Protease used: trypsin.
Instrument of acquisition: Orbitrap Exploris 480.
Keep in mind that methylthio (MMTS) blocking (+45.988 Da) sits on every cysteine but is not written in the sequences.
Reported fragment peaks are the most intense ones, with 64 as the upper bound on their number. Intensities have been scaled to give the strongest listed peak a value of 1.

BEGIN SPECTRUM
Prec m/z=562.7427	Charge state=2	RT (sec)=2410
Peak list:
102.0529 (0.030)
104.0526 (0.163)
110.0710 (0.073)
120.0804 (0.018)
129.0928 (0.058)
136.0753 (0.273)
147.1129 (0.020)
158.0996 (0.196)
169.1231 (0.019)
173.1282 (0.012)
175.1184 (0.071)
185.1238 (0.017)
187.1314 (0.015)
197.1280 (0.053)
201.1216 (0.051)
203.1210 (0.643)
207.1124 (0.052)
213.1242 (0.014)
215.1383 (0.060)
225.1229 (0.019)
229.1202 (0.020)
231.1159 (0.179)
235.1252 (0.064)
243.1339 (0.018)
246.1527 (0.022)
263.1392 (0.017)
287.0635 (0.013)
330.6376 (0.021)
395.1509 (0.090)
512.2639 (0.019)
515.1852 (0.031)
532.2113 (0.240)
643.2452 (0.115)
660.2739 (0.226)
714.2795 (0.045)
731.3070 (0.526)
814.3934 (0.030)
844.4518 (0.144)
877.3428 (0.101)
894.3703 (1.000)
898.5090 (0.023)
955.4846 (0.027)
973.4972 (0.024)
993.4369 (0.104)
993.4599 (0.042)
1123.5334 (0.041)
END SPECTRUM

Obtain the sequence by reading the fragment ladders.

Precursor m/z 562.7427, charge 2+, neutral mass 1123.471 Da.

The y series goes from the C-terminus, and its starting value is water plus a proton (19.018):
y1 175.1184: +156.1006 = R
y2 246.1527: +71.0343 = A
y3 395.1509: +148.9982 = C(+45.99)
y4 532.2113: +137.0604 = H
y5 660.2739: +128.0626 = Q
y6 731.3070: +71.0331 = A
y7 894.3703: +163.0633 = Y
y8 993.4369: +99.0666 = V
From: last y ion; to: whole peptide (MH+); difference: 131.04 = M

So the match is MVYAQHCAR, and its mass works out to 1123.473 Da.

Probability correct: 0.99
Peaks accounted for: 104.0526 is M immonium, 110.0710 is H immonium, 136.0753 is Y immonium, 175.1184 is y_1, 203.1210 is a_2, 231.1159 is b_2, 246.1527 is y_2, 263.1392 is internal VY, 287.0635 is internal HC, 330.6376 is y_5^2+, 395.1509 is y_3, 515.1852 is y_4-NH3, 532.2113 is y_4, 643.2452 is y_5-NH3, 660.2739 is y_5, 714.2795 is y_6-NH3, 731.3070 is y_6, 877.3428 is y_7-NH3, 894.3703 is y_7, 993.4369 is y_8